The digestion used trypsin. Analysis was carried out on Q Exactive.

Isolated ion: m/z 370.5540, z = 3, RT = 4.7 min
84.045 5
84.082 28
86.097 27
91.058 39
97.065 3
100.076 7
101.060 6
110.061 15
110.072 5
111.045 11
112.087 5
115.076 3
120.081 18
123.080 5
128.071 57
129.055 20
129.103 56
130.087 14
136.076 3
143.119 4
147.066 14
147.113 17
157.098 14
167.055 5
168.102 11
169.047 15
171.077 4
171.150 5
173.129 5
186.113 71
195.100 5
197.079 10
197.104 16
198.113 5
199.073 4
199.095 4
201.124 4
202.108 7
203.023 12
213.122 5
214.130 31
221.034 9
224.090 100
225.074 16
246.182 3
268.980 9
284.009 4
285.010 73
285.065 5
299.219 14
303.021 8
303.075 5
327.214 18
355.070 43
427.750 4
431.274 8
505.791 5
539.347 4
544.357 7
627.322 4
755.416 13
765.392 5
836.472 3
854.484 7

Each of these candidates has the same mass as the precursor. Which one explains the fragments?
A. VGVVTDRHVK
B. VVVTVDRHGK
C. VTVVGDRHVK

A, peptide VGVVTDRHVK. Per candidate, the matched b and y ions number 8 for A, 2 for B and 5 for C.

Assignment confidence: high
Ion assignments: 147.11 -> y1 | 246.18 -> y2 | 539.35 -> y4 | 755.42 -> y6 | 854.48 -> y7 | 427.75 -> y7^2+ | 505.79 -> y9^2+ | 157.10 -> b2 | 130.09 -> y1-NH3 | 836.47 -> y7-H2O | 129.10 -> a2 | 84.08 -> Imm-K-NH3 | 110.07 -> Imm-H | 112.09 -> Imm-R-NH3